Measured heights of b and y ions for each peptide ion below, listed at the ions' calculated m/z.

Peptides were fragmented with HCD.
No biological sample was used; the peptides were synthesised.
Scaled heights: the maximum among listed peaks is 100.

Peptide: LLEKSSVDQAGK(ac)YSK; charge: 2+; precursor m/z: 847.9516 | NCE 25
147.113;3 [y1]
227.175;21 [b2]
234.145;17 [y2]
356.218;23 [b3]
397.208;25 [y3]
484.313;20 [b4]
567.314;6 [y4]
571.345;17 [b5]
624.335;23 [y5]
649.851;4 [b12^2]
658.377;10 [b6]
670.346;65 [y12^2]
695.372;16 [y6]
734.868;73 [y13^2]
757.445;21 [b7]
791.410;22 [y14^2]
823.431;48 [y7]
872.472;34 [b8]
938.458;51 [y8]
1000.531;4 [b9]
1037.526;18 [y9]
1071.568;12 [b10]
1124.558;36 [y10]
1211.590;100 [y11]
1298.695;10 [b12]
1339.685;10 [y12]
1461.758;12 [b13]
1468.728;12 [y13]

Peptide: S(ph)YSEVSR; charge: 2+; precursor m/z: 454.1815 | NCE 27
175.119;17 [y1]
262.151;40 [y2]
289.151;2 [y5^2]
331.069;12 [b2]
361.219;69 [y3]
418.101;3 [b3]
490.262;48 [y4]
577.294;100 [y5]
740.357;7 [y6]

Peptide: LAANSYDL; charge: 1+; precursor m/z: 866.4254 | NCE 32
185.128;100 [b2]
247.129;34 [y2]
256.166;59 [b3]
370.208;36 [b4]
410.192;12 [y3]
457.241;42 [b5]
497.224;9 [y4]
620.304;9 [b6]
682.304;8 [y6]
735.331;20 [b7]